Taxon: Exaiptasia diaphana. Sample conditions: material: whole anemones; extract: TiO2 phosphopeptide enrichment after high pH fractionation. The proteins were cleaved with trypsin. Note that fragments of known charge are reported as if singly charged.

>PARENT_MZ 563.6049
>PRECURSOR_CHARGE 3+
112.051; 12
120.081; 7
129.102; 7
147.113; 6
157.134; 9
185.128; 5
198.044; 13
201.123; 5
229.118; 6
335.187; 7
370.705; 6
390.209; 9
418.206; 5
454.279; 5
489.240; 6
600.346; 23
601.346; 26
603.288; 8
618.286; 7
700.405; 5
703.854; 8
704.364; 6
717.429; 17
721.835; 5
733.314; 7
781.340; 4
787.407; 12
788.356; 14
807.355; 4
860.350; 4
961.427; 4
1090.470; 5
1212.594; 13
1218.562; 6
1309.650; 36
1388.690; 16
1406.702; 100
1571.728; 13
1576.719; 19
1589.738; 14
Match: IDELKEDLDEAENR
Confidence in the match: 0.90
PTMs: none | Elemental formula: C69H113N19O30 | Share of listed intensity explained: 15% | Cleavages seen: 9 of 13 | Neutral mass: 1687.793 Da | Order taken from the database: E3-L4, D7-L8, E12-R14
Peaks accounted for: 418.21 [y3], 489.24 [y4], 618.29 [y5], 733.31 [y6], 961.43 [y8], 1090.47 [y9], 1218.56 [y10], 788.36 [y13^2+], 229.12 [b2], 721.84 [y12-H2O^2+], 201.12 [a2]